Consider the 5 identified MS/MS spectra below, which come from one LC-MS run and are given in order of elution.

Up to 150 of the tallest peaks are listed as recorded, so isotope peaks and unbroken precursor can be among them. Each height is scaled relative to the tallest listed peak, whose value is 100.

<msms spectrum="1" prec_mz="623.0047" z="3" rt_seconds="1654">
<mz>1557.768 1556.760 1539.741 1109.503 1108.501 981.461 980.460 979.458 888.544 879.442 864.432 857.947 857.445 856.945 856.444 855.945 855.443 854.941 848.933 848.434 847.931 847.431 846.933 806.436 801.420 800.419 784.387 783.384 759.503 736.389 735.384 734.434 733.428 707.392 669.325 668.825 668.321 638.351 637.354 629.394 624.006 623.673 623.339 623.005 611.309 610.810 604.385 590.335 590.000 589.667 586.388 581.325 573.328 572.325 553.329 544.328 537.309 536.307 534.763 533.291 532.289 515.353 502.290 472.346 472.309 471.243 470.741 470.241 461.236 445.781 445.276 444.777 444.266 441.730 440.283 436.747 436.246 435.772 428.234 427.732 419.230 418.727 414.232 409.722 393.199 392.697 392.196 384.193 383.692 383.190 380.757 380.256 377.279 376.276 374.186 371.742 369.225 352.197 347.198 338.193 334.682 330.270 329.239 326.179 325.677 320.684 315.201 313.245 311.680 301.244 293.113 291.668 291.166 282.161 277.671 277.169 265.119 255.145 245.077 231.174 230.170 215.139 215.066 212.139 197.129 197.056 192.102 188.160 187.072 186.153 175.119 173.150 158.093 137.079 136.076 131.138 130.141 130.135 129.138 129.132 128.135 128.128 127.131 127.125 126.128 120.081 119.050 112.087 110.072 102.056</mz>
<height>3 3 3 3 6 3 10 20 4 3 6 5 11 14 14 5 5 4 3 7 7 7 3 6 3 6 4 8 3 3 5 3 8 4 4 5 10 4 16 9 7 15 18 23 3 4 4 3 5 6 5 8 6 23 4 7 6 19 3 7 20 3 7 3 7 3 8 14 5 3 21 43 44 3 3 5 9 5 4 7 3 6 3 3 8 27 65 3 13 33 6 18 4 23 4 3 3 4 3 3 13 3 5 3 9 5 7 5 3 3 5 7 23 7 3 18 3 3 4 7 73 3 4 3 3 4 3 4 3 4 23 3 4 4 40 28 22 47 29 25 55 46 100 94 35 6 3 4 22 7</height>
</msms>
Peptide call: (+229.16)-NK(+100.02)YEDEINK(+229.16)R (prob. 0.90)
Modified residues: a TMT 6/10/11-plex tag on the N-terminus, succinylation on K2 and a TMT 6/10/11-plex tag on K9
Elemental formula: C75[13C]8H133N19[15N]2O27
Theoretical neutral mass: 1865.9889 Da
Precursor neutral mass: 1865.992 Da
Order not shown by the fragments: N1-K2, I7-N8
Ion assignments: 175.119 [y1 +R], 759.503 [y4 +INK(+229.16)], 380.256 [y4++], 888.544 [y5 +E], 444.777 [y5++], 502.290 [y6++ +D], 572.325 [b2 +(+229.16)-NK(+100.02)], 735.384 [b3 +Y], 864.432 [b4 +E], 979.458 [b5 +D], 1108.501 [b6 +E], 668.321 [b8++ +IN], 158.093 [y1-NH3], 515.353 [y2-NH3], 629.394 [y3-NH3], 315.201 [y3-NH3++], 371.742 [y4-NH3++], 435.772 [y5-H2O++], 544.328 [a2], 707.392 [a3], 623.005 [parent+++], 102.056 [immonium E], 112.087 [immonium R-NH3], 136.076 [immonium Y], 230.170 [intact tag], 126.128 [reporter], 127.125 [reporter], 127.131 [reporter], 128.128 [reporter], 128.135 [reporter], 129.132 [reporter], 129.138 [reporter], 130.135 [reporter], 130.141 [reporter], 131.138 [reporter], 137.079 [immonium Y M+1], 231.174 [intact tag M+1], 380.757 [y4++ M+1], 445.276 [y5++ M+1], 445.781 [y5++ M+2], 573.328 [b2 M+1], 623.339 [parent+++ M+1], 623.673 [parent+++ M+2], 624.006 [parent+++ M+3], 668.825 [b8++ M+1], 669.325 [b8++ M+2], 736.389 [b3 M+1], 980.460 [b5 M+1], 981.461 [b5 M+2], 1109.503 [b6 M+1]

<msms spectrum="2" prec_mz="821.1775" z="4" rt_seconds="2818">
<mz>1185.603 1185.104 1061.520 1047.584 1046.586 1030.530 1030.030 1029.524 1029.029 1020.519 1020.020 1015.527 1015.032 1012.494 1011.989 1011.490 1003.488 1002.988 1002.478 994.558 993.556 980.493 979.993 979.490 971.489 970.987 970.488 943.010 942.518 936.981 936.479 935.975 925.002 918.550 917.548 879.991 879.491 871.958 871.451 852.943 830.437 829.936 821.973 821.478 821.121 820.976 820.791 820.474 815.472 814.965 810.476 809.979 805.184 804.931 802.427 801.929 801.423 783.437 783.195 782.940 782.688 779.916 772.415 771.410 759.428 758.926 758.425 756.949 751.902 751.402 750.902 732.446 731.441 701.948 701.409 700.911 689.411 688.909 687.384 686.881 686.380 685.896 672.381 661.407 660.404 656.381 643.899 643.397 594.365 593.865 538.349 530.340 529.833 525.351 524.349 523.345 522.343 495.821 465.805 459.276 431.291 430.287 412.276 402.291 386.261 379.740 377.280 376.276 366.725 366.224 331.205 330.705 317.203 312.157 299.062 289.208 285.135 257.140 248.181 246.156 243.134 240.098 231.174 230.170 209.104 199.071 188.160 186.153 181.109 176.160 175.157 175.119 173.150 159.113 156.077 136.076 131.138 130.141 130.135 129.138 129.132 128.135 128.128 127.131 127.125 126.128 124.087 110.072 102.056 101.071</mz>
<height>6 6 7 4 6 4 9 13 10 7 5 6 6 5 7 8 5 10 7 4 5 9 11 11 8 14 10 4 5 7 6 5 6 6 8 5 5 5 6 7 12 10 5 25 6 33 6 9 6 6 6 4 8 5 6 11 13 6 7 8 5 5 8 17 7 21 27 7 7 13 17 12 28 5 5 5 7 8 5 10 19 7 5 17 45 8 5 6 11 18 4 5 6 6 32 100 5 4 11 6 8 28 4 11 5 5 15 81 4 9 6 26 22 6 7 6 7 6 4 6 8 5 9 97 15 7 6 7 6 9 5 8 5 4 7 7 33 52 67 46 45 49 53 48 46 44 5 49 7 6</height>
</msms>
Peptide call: (+229.16)-SLPEDENK(+229.16)ETGM(+15.99)ESVIESVAHFK(+229.16) selected as M+2 (prob. 0.90)
Modified residues: a TMT 6/10/11-plex tag on the N-terminus, a TMT 6/10/11-plex tag on K8, oxidation on M12 and a TMT 6/10/11-plex tag on K23
Elemental formula: C134[13C]12H234N31[15N]3O48S
Theoretical neutral mass: 3278.6949 Da
Precursor neutral mass: 3280.681 Da (M+2 peak)
Order not shown by the fragments: P3-E4, E6-K8, M12-S14, V15-I16, S18-V19
Ion assignments: 376.276 [y1 +K(+229.16)], 523.345 [y2 +F], 660.404 [y3 +H], 330.705 [y3++], 731.441 [y4 +A], 366.224 [y4++], 917.548 [y6 +SV], 459.276 [y6++], 1046.586 [y7 +E], 317.203 [b1 +(+229.16)-S], 430.287 [b2 +L], 656.381 [b4 +PE], 771.410 [b5 +D], 686.380 [b8++ +ENK(+229.16)], 750.902 [b9++ +E], 801.423 [b10++ +T], 829.936 [b11++ +G], 1011.490 [b14++ +M(+15.99)ES], 412.276 [b2-H2O], 1002.478 [b14-H2O++], 289.208 [a1], 402.291 [a2], 181.109 [int. AH-CO], 209.104 [int. AH], 243.134 [int. IE], 257.140 [int. HF-CO], 285.135 [int. HF], 102.056 [immonium E], 110.072 [immonium H], 230.170 [intact tag], 126.128 [reporter], 127.125 [reporter], 127.131 [reporter], 128.128 [reporter], 128.135 [reporter], 129.132 [reporter], 129.138 [reporter], 130.135 [reporter], 130.141 [reporter], 131.138 [reporter], 231.174 [intact tag M+1], 331.205 [y3++ M+1], 366.725 [y4++ M+1], 377.280 [y1 M+1], 431.291 [b2 M+1], 524.349 [y2 M+1], 525.351 [y2 M+2], 661.407 [y3 M+1], 686.881 [b8++ M+1], 687.384 [b8++ M+2], 732.446 [y4 M+1], 751.402 [b9++ M+1], 751.902 [b9++ M+2], 772.415 [b5 M+1], 801.929 [b10++ M+1], 802.427 [b10++ M+2], 830.437 [b11++ M+1], 918.550 [y6 M+1], 1002.988 [b14-H2O++ M+1], 1003.488 [b14-H2O++ M+2], 1011.989 [b14++ M+1], 1012.494 [b14++ M+2], 1047.584 [y7 M+1]

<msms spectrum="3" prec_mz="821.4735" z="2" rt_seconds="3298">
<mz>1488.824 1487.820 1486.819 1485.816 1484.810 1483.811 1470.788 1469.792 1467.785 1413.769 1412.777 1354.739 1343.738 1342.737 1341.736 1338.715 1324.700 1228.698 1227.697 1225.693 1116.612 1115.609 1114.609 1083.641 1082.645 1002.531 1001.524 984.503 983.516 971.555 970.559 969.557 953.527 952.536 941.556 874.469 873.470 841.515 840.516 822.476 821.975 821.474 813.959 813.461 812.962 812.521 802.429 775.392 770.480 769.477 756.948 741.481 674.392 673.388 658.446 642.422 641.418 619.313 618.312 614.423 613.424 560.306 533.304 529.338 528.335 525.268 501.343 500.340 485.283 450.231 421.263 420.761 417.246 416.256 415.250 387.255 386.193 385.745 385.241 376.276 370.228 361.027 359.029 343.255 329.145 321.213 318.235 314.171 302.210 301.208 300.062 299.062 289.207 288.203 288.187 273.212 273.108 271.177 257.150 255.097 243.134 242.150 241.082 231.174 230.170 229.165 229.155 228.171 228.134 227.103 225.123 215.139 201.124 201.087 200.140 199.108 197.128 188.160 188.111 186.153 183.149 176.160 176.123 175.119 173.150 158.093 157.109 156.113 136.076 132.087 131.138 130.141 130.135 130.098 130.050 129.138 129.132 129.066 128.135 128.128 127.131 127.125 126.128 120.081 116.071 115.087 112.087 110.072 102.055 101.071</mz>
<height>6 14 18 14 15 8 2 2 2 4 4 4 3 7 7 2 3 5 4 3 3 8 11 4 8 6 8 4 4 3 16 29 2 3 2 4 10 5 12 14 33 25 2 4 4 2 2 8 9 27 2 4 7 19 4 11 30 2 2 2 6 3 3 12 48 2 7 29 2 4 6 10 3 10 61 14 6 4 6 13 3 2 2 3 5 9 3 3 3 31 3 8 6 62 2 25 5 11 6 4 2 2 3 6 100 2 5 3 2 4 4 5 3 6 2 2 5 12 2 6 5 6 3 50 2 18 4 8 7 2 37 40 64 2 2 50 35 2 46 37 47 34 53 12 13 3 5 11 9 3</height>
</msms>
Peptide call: (+229.16)-ANLLQAEIE(+14.02)ELR (prob. 0.90)
Modified residues: a TMT 6/10/11-plex tag on the N-terminus and methylation on E9
Elemental formula: C69[13C]4H125N18[15N]O23
Theoretical neutral mass: 1640.9300 Da
Precursor neutral mass: 1640.932 Da
Order not shown by the fragments: none
Ion assignments: 175.119 [y1 +R], 288.203 [y2 +L], 417.246 [y3 +E], 560.306 [y4 +E(+14.02)], 673.388 [y5 +I], 802.429 [y6 +E], 873.470 [y7 +A], 1001.524 [y8 +Q], 1114.609 [y9 +L], 1227.697 [y10 +L], 1341.736 [y11 +N], 301.208 [b1 +(+229.16)-A], 415.250 [b2 +N], 528.335 [b3 +L], 641.418 [b4 +L], 769.477 [b5 +Q], 840.516 [b6 +A], 969.557 [b7 +E], 1082.645 [b8 +I], 1225.693 [b9 +E(+14.02)], 1354.739 [b10 +E], 157.109 [y1-H2O], 158.093 [y1-NH3], 271.177 [y2-NH3], 983.516 [y8-H2O], 984.503 [y8-NH3], 1324.700 [y11-NH3], 952.536 [b7-NH3], 273.212 [a1], 387.255 [a2], 500.340 [a3], 613.424 [a4], 741.481 [a5], 812.521 [a6], 941.556 [a7], 812.962 [parent-NH3++], 821.474 [parent++], 200.140 [int. NL-CO], 201.087 [int. AE], 215.139 [int. EI-CO], 225.123 [int. EI-H2O], 228.134 [int. NL], 229.155 [int. IE(+14.02)-CO], 242.150 [int. LQ], 243.134 [int. EI], 255.097 [int. E(+14.02)E-H2O], 257.150 [int. IE(+14.02)], 273.108 [int. E(+14.02)E], 314.171 [int. AEI], 329.145 [int. QAE], 386.193 [int. EIE(+14.02)], 101.071 [immonium Q], 102.055 [immonium E], 112.087 [immonium R-NH3], 230.170 [intact tag], 126.128 [reporter], 127.125 [reporter], 127.131 [reporter], 128.128 [reporter], 128.135 [reporter], 129.132 [reporter], 129.138 [reporter], 130.135 [reporter], 130.141 [reporter], 131.138 [reporter], 176.123 [y1 M+1], 231.174 [intact tag M+1], 289.207 [y2 M+1], 302.210 [b1 M+1], 416.256 [b2 M+1], 501.343 [a3 M+1], 529.338 [b3 M+1], 614.423 [a4 M+1], 642.422 [b4 M+1], 674.392 [y5 M+1], 770.480 [b5 M+1], 813.461 [parent-NH3++ M+1], 813.959 [parent-NH3++ M+2], 821.975 [parent++ M+1], 822.476 [parent++ M+2], 841.515 [b6 M+1], 874.469 [y7 M+1], 970.559 [b7 M+1], 971.555 [b7 M+2], 1002.531 [y8 M+1], 1083.641 [b8 M+1], 1115.609 [y9 M+1], 1116.612 [y9 M+2], 1228.698 [y10 M+1], 1342.737 [y11 M+1], 1343.738 [y11 M+2]

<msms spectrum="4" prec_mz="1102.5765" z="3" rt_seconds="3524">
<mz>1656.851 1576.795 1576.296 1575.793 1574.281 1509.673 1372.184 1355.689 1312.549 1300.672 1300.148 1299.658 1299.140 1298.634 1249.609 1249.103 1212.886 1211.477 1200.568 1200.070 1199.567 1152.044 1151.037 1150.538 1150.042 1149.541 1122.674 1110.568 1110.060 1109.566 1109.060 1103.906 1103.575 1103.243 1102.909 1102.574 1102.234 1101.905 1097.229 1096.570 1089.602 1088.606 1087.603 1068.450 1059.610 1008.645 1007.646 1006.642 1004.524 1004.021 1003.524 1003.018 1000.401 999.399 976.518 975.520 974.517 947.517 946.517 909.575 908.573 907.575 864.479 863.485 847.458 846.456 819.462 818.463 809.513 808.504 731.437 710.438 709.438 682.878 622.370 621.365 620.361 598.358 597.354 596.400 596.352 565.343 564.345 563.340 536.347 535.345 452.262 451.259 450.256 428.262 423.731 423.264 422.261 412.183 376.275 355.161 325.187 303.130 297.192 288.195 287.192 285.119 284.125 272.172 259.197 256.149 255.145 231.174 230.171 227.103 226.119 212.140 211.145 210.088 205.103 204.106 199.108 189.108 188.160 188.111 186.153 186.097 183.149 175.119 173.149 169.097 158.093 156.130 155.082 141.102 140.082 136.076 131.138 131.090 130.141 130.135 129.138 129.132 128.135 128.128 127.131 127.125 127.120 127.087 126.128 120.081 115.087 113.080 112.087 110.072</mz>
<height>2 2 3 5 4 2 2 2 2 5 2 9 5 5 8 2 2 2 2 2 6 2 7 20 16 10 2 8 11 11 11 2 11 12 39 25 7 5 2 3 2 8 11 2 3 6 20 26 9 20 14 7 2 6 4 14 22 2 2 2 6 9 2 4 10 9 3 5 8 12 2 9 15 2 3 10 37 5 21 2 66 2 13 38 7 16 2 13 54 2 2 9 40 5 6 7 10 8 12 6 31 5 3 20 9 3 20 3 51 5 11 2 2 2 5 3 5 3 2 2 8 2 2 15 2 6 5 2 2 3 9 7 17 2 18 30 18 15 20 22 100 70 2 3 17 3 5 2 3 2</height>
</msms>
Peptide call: (+229.16)-GYLGPEQLPDC(+57.02)LK(+229.16)GC(+57.02)DVVVIPAGVPR and a calcium ion in place of two protons (+37.947 Da), position not fixed by the fragments (prob. 0.90)
Precursor neutral mass: 3304.708 Da
Ion assignments: 175.119 [y1 +R], 272.172 [y2 +P], 428.262 [y4 +GV], 596.352 [y6 +PA], 709.438 [y7 +I], 808.504 [y8 +V], 907.575 [y9 +V], 1006.642 [y10 +V], 1004.021 [y16++], 1372.184 [y23++], 287.192 [b1 +(+229.16)-G], 450.256 [b2 +Y], 563.340 [b3 +L], 620.361 [b4 +G], 846.456 [b6 +PE], 974.517 [b7 +Q], 1087.603 [b8 +L], 1249.609 [b18++], 158.093 [y1-NH3], 255.145 [y2-NH3], 259.197 [a1], 422.261 [a2], 535.345 [a3], 818.463 [a6], 946.517 [a7], 1059.610 [a8], 1096.570 [parent-H2O+++], 1102.574 [parent+++], 127.087 [int. GP-CO], 141.102 [int. PA-CO], 155.082 [int. GP], 169.097 [int. PA], 183.149 [int. LP-CO], 199.108 [int. PE-CO], 211.145 [int. LP], 226.119 [int. PAG], 227.103 [int. PE], 284.125 [int. GPE], 325.187 [int. PAGV], 355.161 [int. PEQ], 412.183 [int. GPEQ], 112.087 [immonium R-NH3], 136.076 [immonium Y], 230.171 [intact tag], 126.128 [reporter], 127.120 [reporter], 127.125 [reporter], 127.131 [reporter], 128.128 [reporter], 128.135 [reporter], 129.132 [reporter], 129.138 [reporter], 130.135 [reporter], 130.141 [reporter], 131.138 [reporter], 231.174 [intact tag M+1], 256.149 [y2-NH3 M+1], 288.195 [b1 M+1], 423.264 [a2 M+1], 451.259 [b2 M+1], 452.262 [b2 M+2], 536.347 [a3 M+1], 564.345 [b3 M+1], 597.354 [y6 M+1], 598.358 [y6 M+2], 621.365 [b4 M+1], 622.370 [b4 M+2], 710.438 [y7 M+1], 809.513 [y8 M+1], 819.462 [a6 M+1], 847.458 [b6 M+1], 908.573 [y9 M+1], 909.575 [y9 M+2], 947.517 [a7 M+1], 975.520 [b7 M+1], 976.518 [b7 M+2], 1004.524 [y16++ M+1], 1007.646 [y10 M+1], 1008.645 [y10 M+2], 1088.606 [b8 M+1], 1089.602 [b8 M+2], 1102.909 [parent+++ M+1], 1103.243 [parent+++ M+2], 1103.575 [parent+++ M+3]

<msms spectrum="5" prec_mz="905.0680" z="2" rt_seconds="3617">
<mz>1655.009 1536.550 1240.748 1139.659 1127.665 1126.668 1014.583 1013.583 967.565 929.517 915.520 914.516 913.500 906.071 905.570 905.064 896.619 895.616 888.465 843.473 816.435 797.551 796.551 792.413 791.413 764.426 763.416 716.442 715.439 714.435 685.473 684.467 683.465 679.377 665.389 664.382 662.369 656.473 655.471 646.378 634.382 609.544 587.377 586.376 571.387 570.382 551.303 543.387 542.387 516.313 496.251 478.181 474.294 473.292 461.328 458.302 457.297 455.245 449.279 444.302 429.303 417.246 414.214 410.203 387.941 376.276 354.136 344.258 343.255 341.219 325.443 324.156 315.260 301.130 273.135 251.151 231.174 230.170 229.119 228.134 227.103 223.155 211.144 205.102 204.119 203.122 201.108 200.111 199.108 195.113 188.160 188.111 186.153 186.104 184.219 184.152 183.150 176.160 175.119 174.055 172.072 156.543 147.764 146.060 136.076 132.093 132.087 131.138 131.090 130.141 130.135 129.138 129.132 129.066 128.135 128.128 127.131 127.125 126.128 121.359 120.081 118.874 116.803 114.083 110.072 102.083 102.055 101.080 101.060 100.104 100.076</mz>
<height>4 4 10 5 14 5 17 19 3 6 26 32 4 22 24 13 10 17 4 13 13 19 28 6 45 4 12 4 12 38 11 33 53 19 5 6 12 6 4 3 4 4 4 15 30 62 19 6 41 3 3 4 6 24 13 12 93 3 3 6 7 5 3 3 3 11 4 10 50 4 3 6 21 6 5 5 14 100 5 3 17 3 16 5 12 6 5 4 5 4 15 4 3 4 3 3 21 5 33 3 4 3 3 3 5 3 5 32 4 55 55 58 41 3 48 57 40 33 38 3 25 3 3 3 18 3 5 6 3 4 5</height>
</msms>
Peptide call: (+229.16)-LNIIIVAEGAID(-18.01)K(+229.16) (prob. 0.90)
Modified residues: a TMT 6/10/11-plex tag on the N-terminus, dehydration on D12 and a TMT 6/10/11-plex tag on K13
Elemental formula: C78[13C]8H147N17[15N]2O22
Theoretical neutral mass: 1808.1177 Da
Precursor neutral mass: 1808.121 Da
Order not shown by the fragments: G9-A10
Ion assignments: 376.276 [y1 +K(+229.16)], 473.292 [y2 +D(-18.01)], 586.376 [y3 +I], 714.435 [y5 +GA], 843.473 [y6 +E], 914.516 [y7 +A], 1013.583 [y8 +V], 1126.668 [y9 +I], 343.255 [b1 +(+229.16)-L], 457.297 [b2 +N], 570.382 [b3 +I], 683.465 [b4 +I], 796.551 [b5 +I], 895.616 [b6 +V], 315.260 [a1], 429.303 [a2], 542.387 [a3], 655.471 [a4], 905.064 [parent++], 129.066 [int. GA], 228.134 [int. NI], 341.219 [int. NII], 102.055 [immonium E], 230.170 [intact tag], 126.128 [reporter], 127.125 [reporter], 127.131 [reporter], 128.128 [reporter], 128.135 [reporter], 129.132 [reporter], 129.138 [reporter], 130.135 [reporter], 130.141 [reporter], 131.138 [reporter], 231.174 [intact tag M+1], 344.258 [b1 M+1], 458.302 [b2 M+1], 474.294 [y2 M+1], 543.387 [a3 M+1], 571.387 [b3 M+1], 587.377 [y3 M+1], 684.467 [b4 M+1], 685.473 [b4 M+2], 715.439 [y5 M+1], 716.442 [y5 M+2], 797.551 [b5 M+1], 896.619 [b6 M+1], 905.570 [parent++ M+1], 906.071 [parent++ M+2], 915.520 [y7 M+1], 1014.583 [y8 M+1]

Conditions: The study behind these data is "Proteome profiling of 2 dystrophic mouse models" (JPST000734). organism=Mus musculus. Recorded for this sample: strain: C57BL/6 background; material: tibialis anterior muscle; health: mixed: healthy and Duchenne muscular dystrophy models; time: 80 weeks of age; multiplexed genotypes: wild type, mdx, mdx52 (3 mice each); fraction: IEF fraction 47. Proteolysis: trypsin. Note that the data were acquired on Q Exactive with HCD fragmentation.